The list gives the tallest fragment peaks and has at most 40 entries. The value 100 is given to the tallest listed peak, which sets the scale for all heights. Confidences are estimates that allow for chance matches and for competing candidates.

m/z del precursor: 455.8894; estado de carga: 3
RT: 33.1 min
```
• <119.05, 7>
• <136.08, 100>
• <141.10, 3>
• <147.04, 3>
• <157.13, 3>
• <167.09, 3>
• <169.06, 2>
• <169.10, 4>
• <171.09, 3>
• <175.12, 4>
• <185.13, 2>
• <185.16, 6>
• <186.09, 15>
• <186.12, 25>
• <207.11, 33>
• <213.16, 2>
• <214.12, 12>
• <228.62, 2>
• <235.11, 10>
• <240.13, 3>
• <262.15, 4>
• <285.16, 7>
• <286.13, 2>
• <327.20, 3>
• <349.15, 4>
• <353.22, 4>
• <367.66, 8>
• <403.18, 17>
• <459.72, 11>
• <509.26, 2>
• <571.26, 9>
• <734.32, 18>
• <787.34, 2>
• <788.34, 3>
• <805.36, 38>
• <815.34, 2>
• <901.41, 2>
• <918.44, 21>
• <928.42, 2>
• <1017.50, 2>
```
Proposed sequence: YANVIAYDH[Carbamidomethyl]SR [fairly high, 85%] or another sequence or form [very low, 15%]
Mods: carbamidomethylation on H9; Molecular formula: C60H88N18O19; Calculated monoisotopic mass: 1364.6473 Da; Precursor error: -0.7 ppm; Matched intensity: 90%; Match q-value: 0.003; Neutral mass: 1364.646 Da
Assignments:
136.08 → immonium Y
157.13 → internal-IA-CO
175.12 → y1
185.13 → internal-IA
185.16 → internal-VI-CO
186.09 → internal-AN
186.12 → internal-NV-CO
207.11 → a2
213.16 → internal-VI
214.12 → internal-NV
228.62 → y3++
235.11 → b2
262.15 → y2
285.16 → internal-ANV
286.13 → y4++
327.20 → internal-NVI
349.15 → b3
367.66 → y5++
403.18 → y6++
459.72 → y7++
509.26 → y8++
571.26 → y4
734.32 → y5
787.34 → y6-H2O
805.36 → y6
901.41 → y7-NH3
918.44 → y7

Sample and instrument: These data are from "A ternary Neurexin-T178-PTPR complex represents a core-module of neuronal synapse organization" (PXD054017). Organisms in this study: Mus musculus and Rattus norvegicus. Sample conditions: genotype: T178B knockdown (shRNA); treatment: affinity purification with anti-PTPRS; method: Q Exactive HF-X, HCD top25. Proteins were proteolysed with trypsin.